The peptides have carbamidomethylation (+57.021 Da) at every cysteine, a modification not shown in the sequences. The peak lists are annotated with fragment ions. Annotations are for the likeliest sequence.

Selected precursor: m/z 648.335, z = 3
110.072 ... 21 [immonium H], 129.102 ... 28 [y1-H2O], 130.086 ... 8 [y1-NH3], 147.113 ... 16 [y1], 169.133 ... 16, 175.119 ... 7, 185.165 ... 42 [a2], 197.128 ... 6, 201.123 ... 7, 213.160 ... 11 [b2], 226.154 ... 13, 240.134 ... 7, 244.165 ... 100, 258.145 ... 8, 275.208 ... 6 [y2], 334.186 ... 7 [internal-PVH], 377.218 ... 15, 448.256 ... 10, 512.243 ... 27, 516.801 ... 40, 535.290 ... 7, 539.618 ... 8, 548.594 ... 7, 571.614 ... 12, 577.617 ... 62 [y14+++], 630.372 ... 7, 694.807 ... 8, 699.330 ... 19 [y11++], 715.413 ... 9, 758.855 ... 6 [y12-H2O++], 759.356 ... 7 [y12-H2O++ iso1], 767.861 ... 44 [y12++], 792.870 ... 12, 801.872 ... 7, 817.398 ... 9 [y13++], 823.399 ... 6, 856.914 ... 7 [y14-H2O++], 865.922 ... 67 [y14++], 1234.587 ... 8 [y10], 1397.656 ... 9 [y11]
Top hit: LVPVHYDETEAEREKK, very likely, 90%
Molecular formula: C85H135N23O29
Theoretical neutral mass: 1941.9796 Da
Explained intensity: 53%
Source protein: Neuroguidin (NGDN, Q8NEJ9)
Residues: 176-191
Stretches of unproven order: L1-V2, D7-E14

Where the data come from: Species sampled: Homo sapiens. The fragmentation method was HCD.